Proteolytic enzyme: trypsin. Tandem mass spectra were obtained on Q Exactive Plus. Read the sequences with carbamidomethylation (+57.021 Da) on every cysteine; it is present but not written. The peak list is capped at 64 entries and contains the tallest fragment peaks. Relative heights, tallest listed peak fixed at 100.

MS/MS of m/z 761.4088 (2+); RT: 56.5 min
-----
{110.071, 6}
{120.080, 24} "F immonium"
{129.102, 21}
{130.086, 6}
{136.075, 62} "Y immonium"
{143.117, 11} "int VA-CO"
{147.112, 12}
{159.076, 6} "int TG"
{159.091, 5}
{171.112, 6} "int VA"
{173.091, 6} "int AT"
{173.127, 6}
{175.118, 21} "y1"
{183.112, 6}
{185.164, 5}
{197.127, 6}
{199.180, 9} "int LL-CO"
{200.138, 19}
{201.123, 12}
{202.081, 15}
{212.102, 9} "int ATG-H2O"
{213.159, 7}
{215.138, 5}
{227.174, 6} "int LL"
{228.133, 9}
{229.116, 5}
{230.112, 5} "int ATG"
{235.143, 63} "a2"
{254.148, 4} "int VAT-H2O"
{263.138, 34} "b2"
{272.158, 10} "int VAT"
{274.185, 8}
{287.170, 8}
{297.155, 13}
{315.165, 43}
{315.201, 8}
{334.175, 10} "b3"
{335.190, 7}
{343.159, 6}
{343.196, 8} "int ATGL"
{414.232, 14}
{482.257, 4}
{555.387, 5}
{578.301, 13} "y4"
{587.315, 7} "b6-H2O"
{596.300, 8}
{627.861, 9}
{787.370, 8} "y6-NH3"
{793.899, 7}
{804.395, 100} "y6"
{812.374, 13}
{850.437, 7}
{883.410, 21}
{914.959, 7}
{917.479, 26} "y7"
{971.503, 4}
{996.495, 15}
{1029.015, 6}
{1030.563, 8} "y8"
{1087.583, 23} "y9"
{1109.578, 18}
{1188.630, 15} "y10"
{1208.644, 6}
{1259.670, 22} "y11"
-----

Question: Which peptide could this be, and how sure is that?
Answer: YVATGLLPEFQQR
Confidence: almost certain

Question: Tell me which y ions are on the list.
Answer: y1, y4, y6, y7, y8, y9, y10 and y11.

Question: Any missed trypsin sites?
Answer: None.

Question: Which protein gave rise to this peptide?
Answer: Uncharacterized protein (PHATRDRAFT_38124, B7G505), residues 174 to 186.

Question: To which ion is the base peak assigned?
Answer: Ion: y6. m/z: 804.395. Corresponds to the last 6 residues (PEFQQR), charge 1+.